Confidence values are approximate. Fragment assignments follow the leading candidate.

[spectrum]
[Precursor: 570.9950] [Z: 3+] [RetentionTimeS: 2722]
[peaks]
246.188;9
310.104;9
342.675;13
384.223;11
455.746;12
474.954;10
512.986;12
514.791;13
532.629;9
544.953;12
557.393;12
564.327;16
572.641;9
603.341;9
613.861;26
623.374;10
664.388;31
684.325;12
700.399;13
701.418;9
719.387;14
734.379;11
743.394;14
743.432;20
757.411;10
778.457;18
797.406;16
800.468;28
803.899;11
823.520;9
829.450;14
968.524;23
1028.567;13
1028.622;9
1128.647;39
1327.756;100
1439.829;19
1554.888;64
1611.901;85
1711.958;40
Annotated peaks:
- 603.34: y5
- 700.40: y6 +P
- 829.45: y7 +E
- 1028.57: y9 +AK
- 514.79: y9²⁺
- 564.33: y10²⁺ +V
- 613.86: y11²⁺ +V
- 1327.76: y12 +T
- 664.39: y12²⁺
- 1554.89: y14 +NL
- 1611.90: y15 +G
- 384.22: b4
ID: VGNLTVVAKEPDSILR (almost certain, 99%)
Modified residues: none; Formula: C75H131N21O24; Calculated monoisotopic mass: 1709.9676 Da; Error: -2.6 ppm; Cleavages seen: 9 of 15; Source protein: Aspartate aminotransferase, cytoplasmic (GOT1, P33097); Species: Bos taurus; Precursor neutral mass: 1709.963 Da; Stretches of unproven order: N3-L4, A8-K9, D12-R16

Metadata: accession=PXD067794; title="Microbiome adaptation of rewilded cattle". The sample originates from Bos taurus. Sample details: material: feces; setting: rewilded free-ranging herd, forest and coastal foraging; extract: microbial cell protein, in-gel tryptic digest. The peptides result from digestion with trypsin. What were the spectra measured on? timsTOF Pro.